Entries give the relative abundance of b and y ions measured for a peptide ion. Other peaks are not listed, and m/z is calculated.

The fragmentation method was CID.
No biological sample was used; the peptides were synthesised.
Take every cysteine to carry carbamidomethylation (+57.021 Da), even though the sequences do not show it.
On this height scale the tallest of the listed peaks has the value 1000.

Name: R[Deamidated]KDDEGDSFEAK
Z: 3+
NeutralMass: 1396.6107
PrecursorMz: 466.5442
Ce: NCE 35
x: [147.1128, 174.0999, 201.1108, 218.1499, 247.6341, 258.6243, 286.1874, 291.1501, 323.1456, 347.1925, 348.6636, 351.6563, 377.1743, 401.2143, 409.1698, 441.6956, 452.6858, 494.2609, 499.2091, 516.2413, 526.2200, 556.7225, 581.2930, 590.7413, 620.7700, 626.2598, 645.2839, 696.3199, 702.3053, 753.3414, 817.3323, 882.3840, 904.3643]
I: [100, 50, 40, 340, 70, 90, 30, 320, 160, 260, 190, 70, 170, 350, 510, 60, 1000, 650, 160, 80, 40, 60, 970, 280, 40, 150, 170, 330, 50, 370, 50, 30, 10]
annotation: ["y1", "y3++", "b3++", "y2", "y4++", "b4++", "b2", "y5++", "b5++", "y3", "y6++", "b6++", "y7++", "b3", "b7++", "y8++", "b8++", "y4", "y9++", "b4", "b9++", "y10++", "y5", "b10++", "y11++", "b11++", "b5", "y6", "b6", "y7", "b7", "y8", "b8"]

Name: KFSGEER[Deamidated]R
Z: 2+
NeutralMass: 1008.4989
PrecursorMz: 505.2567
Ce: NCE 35
x: [175.1190, 275.1370, 276.1707, 295.6483, 332.2041, 363.2027, 367.6750, 418.2009, 420.2242, 441.2092, 461.2467, 549.2667, 590.2892, 647.3107, 678.3093, 734.3428, 835.3945, 881.4112]
I: [630, 30, 230, 10, 430, 70, 80, 160, 180, 200, 360, 100, 100, 270, 500, 820, 60, 1000]
annotation: ["y1", "b5++", "b2", "y4++", "y2", "b3", "y6++", "b7++", "b4", "y7++", "y3", "b5", "y4", "y5", "b6", "y6", "b7", "y7"]

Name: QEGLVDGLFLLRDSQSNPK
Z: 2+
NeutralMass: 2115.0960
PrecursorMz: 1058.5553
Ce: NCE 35
x: [428.2140, 445.2405, 573.2991, 642.3093, 660.3311, 709.3936, 728.8934, 737.9042, 775.3581, 795.4177, 844.9520, 901.4940, 930.0047, 931.4592, 936.9761, 985.5025, 994.5260, 1044.5432, 1157.6273, 1304.6957, 1341.7526, 1456.7794, 1474.8013, 1589.8282, 1671.8701, 1688.8966, 1758.9021, 1872.9451]
I: [20, 20, 10, 70, 180, 10, 10, 1000, 30, 70, 20, 20, 260, 70, 20, 70, 40, 50, 50, 40, 20, 100, 420, 60, 20, 20, 10, 50]
annotation: ["b4", "y4", "y5", "b6", "y6", "y12++", "b13++", "y13++", "y7", "y14++", "y15++", "y16++", "y17++", "y8", "b17++", "b18++", "y18++", "y9", "y10", "y11", "b12", "b13", "y13", "y14", "b15", "y15", "b16", "b17"]

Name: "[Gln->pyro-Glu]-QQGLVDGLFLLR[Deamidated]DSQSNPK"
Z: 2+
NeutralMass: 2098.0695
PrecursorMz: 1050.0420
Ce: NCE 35
x: [297.1194, 358.2085, 410.2034, 445.2405, 509.2718, 573.2991, 624.2988, 660.3311, 681.3203, 763.8961, 775.3581, 794.4043, 795.9097, 827.9254, 845.4440, 871.4414, 928.4629, 930.4967, 932.4432, 941.4727, 1054.5568, 1158.6113, 1167.6409, 1305.6797, 1324.7260, 1418.7638, 1439.7529, 1475.7853, 1526.7849, 1590.8123, 1654.8435, 1689.8806, 1741.8755, 1855.9185]
I: [40, 60, 180, 80, 340, 100, 130, 240, 410, 10, 760, 790, 40, 20, 80, 30, 20, 40, 1000, 920, 290, 550, 800, 590, 30, 60, 60, 120, 110, 230, 120, 20, 120, 90]
annotation: ["b3", "y3", "b4", "y4", "b5", "y5", "b6", "y6", "b7", "b14++", "y7", "b8", "y14++", "b15++", "y15++", "b16++", "b17++", "y17++", "y8", "b9", "b10", "y10", "b11", "y11", "b12", "y12", "b13", "y13", "b14", "y14", "b15", "y15", "b16", "b17"]

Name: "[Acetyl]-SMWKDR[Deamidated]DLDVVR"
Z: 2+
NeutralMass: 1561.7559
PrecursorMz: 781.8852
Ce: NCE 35
x: [261.0904, 274.1874, 373.2558, 424.1920, 447.1697, 488.2827, 538.2475, 558.8040, 601.3668, 645.2952, 651.8437, 690.2916, 716.3937, 717.3639, 873.4789, 962.4036, 988.5058, 1075.4877, 1116.6007, 1190.5146, 1289.5830, 1302.6801, 1388.6515]
I: [40, 50, 210, 10, 130, 100, 20, 40, 470, 30, 240, 250, 1000, 440, 110, 230, 290, 20, 90, 100, 10, 50, 50]
annotation: ["b2", "y2", "y3", "b6++", "b3", "y4", "b8++", "y9++", "y5", "b10++", "y10++", "b5", "y6", "y11++", "y7", "b7", "y8", "b8", "y9", "b9", "b10", "y10", "b11"]

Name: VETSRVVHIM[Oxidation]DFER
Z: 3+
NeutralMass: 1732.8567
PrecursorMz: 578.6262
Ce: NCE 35
x: [175.1190, 229.1183, 304.1616, 330.1660, 336.6874, 357.1498, 386.2216, 413.6918, 451.2299, 454.7511, 482.2213, 511.2931, 531.7555, 566.2569, 573.2991, 584.8108, 642.3243, 659.3403, 672.3675, 702.8563, 713.2923, 715.8585, 753.3801, 771.4359, 780.3798, 817.9014, 826.3763, 908.4948, 963.4353, 1021.5789]
I: [60, 110, 20, 10, 30, 10, 20, 240, 410, 1000, 220, 340, 40, 360, 20, 20, 370, 50, 120, 90, 550, 90, 730, 480, 390, 410, 270, 370, 60, 30]
annotation: ["y1", "b2", "y2", "b3", "b6++", "y5++", "b7++", "y6++", "y3", "b8++", "y7++", "b9++", "y8++", "y4", "b5", "b10++", "b11++", "y10++", "b6", "y11++", "y5", "b12++", "y12++", "b7", "b13++", "y13++", "y6", "b8", "y7", "b9"]

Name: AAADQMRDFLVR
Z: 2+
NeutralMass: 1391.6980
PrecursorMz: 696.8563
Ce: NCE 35
x: [274.1874, 329.1456, 387.2714, 468.7578, 532.7871, 534.3398, 560.2662, 588.2446, 590.3006, 625.8192, 649.3668, 661.3377, 744.3458, 859.3727, 1006.4411, 1119.5251, 1218.5936]
I: [30, 10, 30, 20, 1000, 700, 10, 20, 60, 30, 90, 30, 50, 700, 50, 150, 300]
annotation: ["y2", "b4", "y3", "y7++", "y8++", "y4", "b10++", "b6", "y9++", "y10++", "y5", "y11++", "b7", "b8", "b9", "b10", "b11"]

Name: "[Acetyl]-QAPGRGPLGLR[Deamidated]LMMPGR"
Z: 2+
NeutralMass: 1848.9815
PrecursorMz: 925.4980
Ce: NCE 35
x: [329.1932, 410.2272, 460.2337, 487.7673, 495.2800, 516.2781, 552.2889, 572.8201, 573.8226, 591.2742, 609.3104, 621.3465, 630.3646, 649.8572, 704.3582, 706.3631, 756.4185, 761.4051, 804.9449, 809.9315, 819.4471, 838.4422, 840.4634, 861.4434, 876.4686, 974.5274, 989.5527, 1031.5488, 1146.6378, 1241.6857, 1259.7219, 1298.7072, 1390.7623, 1521.8029, 1608.8824, 1675.8771]
I: [470, 50, 90, 40, 120, 40, 470, 60, 40, 650, 180, 100, 220, 40, 660, 50, 130, 110, 570, 70, 530, 40, 150, 310, 470, 30, 290, 290, 170, 300, 300, 450, 310, 1000, 40, 50]
annotation: ["y3", "b8++", "y4", "y8++", "b10++", "y9++", "b5", "y10++", "b11++", "y5", "b6", "y11++", "b12++", "y12++", "y6", "b7", "y14++", "b14++", "y15++", "b15++", "b8", "b16++", "y16++", "y7", "b9", "y8", "b10", "y9", "b11", "y11", "b12", "y12", "b13", "b14", "y15", "b16"]

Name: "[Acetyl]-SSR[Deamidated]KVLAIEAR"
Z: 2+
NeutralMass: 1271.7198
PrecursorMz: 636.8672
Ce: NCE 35
x: [246.1561, 374.1670, 375.1987, 449.7715, 450.2873, 488.2827, 502.2620, 528.8298, 559.3198, 572.3458, 601.3304, 672.4039, 714.4145, 771.4723, 785.4516, 898.5356, 899.5673, 1027.5782]
I: [290, 20, 160, 20, 360, 160, 20, 40, 330, 120, 170, 540, 80, 590, 30, 60, 1000, 80]
annotation: ["y2", "b3", "y3", "b8++", "y8++", "y4", "b4", "y9++", "y5", "y10++", "b5", "y6", "b6", "y7", "b7", "b8", "y8", "b9"]

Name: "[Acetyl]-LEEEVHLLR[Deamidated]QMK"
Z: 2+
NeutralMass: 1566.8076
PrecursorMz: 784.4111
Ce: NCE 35
x: [278.1533, 285.1445, 406.2119, 414.1871, 543.2297, 563.2970, 581.8088, 642.2981, 676.3810, 706.8638, 892.4411, 926.5240, 1005.5251, 1025.5924, 1154.6350, 1162.6102, 1290.6688, 1412.7202, 1421.7094]
I: [200, 100, 860, 300, 360, 460, 50, 660, 670, 160, 870, 1000, 860, 300, 240, 300, 100, 170, 200]
annotation: ["y2", "b2", "y3", "b3", "b4", "y4", "b9++", "b5", "y5", "y11++", "b7", "y7", "b8", "y8", "y9", "b9", "b10", "y11", "b11"]